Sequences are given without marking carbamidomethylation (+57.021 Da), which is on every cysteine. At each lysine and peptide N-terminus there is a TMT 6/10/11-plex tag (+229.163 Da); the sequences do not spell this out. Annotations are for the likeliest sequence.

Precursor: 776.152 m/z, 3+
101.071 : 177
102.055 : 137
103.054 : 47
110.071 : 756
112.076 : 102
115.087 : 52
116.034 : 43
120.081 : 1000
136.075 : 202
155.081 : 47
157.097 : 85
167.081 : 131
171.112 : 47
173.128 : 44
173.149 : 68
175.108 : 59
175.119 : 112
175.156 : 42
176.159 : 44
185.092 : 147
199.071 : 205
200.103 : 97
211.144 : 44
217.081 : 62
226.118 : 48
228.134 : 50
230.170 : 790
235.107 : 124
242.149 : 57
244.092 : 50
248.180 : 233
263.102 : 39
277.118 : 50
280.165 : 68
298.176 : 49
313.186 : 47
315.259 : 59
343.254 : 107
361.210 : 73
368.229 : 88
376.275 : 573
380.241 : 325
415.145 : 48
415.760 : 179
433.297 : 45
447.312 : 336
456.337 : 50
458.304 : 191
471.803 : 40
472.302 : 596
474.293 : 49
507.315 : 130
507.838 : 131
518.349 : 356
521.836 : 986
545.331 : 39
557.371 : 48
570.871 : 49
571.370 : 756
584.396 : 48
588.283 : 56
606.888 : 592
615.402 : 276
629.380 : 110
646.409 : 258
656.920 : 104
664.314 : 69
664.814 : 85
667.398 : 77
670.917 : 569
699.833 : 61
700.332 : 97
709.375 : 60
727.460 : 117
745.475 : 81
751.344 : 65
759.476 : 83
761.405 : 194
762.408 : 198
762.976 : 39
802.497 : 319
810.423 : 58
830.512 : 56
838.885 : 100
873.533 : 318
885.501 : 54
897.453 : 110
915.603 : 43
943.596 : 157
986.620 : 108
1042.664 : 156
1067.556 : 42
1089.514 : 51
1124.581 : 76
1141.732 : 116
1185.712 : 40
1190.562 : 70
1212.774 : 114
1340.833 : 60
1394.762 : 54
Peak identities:
101.071,immonium Q
157.097,GV internal
171.112,VA internal
200.103,AQ internal
228.134,VQ internal
230.170,intact tag
242.149,QL internal
244.092,GDA internal
313.186,AQL internal
376.275,y(1)+
380.241,b(3)++
415.760,b(4)++
447.312,y(2)+
472.302,b(5)++
518.349,y(3)+
521.836,b(6)++
571.370,b(7)++
606.888,b(8)++
629.380,y(4)-NH3+
646.409,y(4)+
670.917,b(9)++
727.460,b(10)++
745.475,y(5)+
759.476,b(3)+
762.976,b(11)++
802.497,y(6)+
830.512,b(4)+
873.533,y(7)+
915.603,a(5)+
943.596,b(5)+
986.620,y(8)+
1042.664,b(6)+
1141.732,b(7)+
1185.712,y(10)+
1212.774,b(8)+
1340.833,b(9)+
Likeliest peptide: KGDALVVAQLAGVQAAK [high, 99%]
Modifications: only the fixed ones
Monoisotopic mass: 2325.4353 Da
Bonds covered: 14 of 16
From protein: Molybdenum cofactor biosynthesis protein 1 (Mocs1, Q5RKZ7)
Protein positions: 529-545
Organism: Mus musculus

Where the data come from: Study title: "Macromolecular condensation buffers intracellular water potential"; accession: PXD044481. The sample was sourced from Mus musculus. Sample details: material: primary lung fibroblasts; tmt channels: control, hypoosmotic, hyperosmotic, low temperature, high temperature (duplicates) mixed in one run. Peptides were produced with trypsin as the protease. Precursors were fragmented using HCD; instrument: Q Exactive.